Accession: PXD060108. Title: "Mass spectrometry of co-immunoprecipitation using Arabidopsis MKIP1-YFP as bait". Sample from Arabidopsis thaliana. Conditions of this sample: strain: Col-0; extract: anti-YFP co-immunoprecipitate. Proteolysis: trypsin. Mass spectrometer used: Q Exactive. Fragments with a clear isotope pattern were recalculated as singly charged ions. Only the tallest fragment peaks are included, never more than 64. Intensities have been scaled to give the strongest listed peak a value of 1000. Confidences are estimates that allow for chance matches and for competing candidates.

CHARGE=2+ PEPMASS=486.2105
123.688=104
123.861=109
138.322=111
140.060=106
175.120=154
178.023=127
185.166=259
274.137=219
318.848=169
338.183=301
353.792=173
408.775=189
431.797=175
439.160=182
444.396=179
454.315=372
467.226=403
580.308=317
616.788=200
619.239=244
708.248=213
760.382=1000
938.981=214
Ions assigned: 175.120 is y1, 338.183 is y2, 467.226 is y3, 580.308 is y4
Ranking:
- EDM(ox)IEYR | 0.99
Mods: oxidation on M3; Chemical formula: C40H62N10O16S; Calculated mass: 970.4066 Da; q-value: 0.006; Protein: DNA-directed RNA polymerase subunit beta'' (rpoC2, P56764); Location: 643-649; Taxon: Arabidopsis thaliana; Order not shown by the fragments: E1-M3